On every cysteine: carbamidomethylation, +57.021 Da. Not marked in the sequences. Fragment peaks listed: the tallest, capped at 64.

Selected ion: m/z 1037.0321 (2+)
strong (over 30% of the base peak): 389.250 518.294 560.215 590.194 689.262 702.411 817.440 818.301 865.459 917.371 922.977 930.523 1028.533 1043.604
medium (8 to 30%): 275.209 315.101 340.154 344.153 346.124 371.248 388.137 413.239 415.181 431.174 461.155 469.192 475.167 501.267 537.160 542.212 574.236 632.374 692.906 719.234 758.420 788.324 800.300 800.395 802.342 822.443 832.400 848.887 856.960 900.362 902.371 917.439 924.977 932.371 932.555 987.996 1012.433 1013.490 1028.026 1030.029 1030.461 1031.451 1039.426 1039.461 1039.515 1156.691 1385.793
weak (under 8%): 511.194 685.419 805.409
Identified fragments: 275.209 -> y2, 389.250 -> y3, 518.294 -> y4, 702.411 -> y6, 817.440 -> y7, 930.523 -> y8, 1043.604 -> y9, 1156.691 -> y10, 692.906 -> y12^2, 865.459 -> y15^2, 922.977 -> y16^2, 431.174 -> b4, 560.215 -> b5, 689.262 -> b6, 818.301 -> b7, 917.371 -> b8, 1030.461 -> b9, 501.267 -> y4-NH3, 856.960 -> y15-NH3^2, 542.212 -> b5-H2O, 800.300 -> b7-H2O, 1012.433 -> b9-H2O, 1028.026 -> precursor-H2O^2, 1028.533 -> precursor-NH3^2, 346.124 -> SEE internal, 388.137 -> EEE internal, 413.239 -> LLDA internal, 475.167 -> SEEE internal
Potential peptides:
  VEDSEEEVILLDAIENKK (prob. 0.99)
Modifications: none; Formula: C89H149N21O35; Calculated monoisotopic mass: 2072.0525 Da; Share of listed intensity explained: 72%; Backbone bonds with an ion: 14 of 17; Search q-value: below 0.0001; Precursor neutral mass: 2072.050 Da

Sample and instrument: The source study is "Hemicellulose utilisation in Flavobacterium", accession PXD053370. This one is from Flavobacterium sp. F52. Conditions of this sample: strain: DSM2064 (UW101); material: whole cells; medium: minimal A medium with xyloglucan. The protein sample was treated with trypsin for digestion. The instrument was Orbitrap Fusion.